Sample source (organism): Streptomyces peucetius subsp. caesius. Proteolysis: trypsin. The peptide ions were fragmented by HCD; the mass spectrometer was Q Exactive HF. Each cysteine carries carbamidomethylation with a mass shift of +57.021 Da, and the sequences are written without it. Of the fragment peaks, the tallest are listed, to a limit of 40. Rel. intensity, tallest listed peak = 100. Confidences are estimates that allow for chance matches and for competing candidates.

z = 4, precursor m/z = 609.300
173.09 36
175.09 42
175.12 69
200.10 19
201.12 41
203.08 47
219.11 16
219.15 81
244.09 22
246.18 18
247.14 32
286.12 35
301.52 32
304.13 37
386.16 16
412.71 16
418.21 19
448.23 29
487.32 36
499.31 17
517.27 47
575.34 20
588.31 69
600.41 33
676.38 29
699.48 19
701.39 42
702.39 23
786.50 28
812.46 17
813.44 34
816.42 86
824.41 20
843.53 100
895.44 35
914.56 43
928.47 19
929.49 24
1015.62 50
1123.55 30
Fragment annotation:
mz,ion
175.12,y1
575.34,y5
676.38,y6
813.44,y7
928.47,y8
247.14,b2
517.27,b6
219.15,a2
200.10,int. AAG
244.09,int. GAD
286.12,int. TAM-H2O
304.13,int. TAM
Hits: {"VFAAGADIKEMQNMDHTAMVVR": "high, 90%"}
Chemical formula: C103H168N30O32S3
Monoisotopic mass: 2433.1603 Da
Intensity explained: 31%
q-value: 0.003
Another precursor seems to contribute: LDRPPMNALDIAVQDR (3+), giving y3 418.21, y5 588.31, y6 701.39, y7 816.42, b7 824.41, b10 1123.55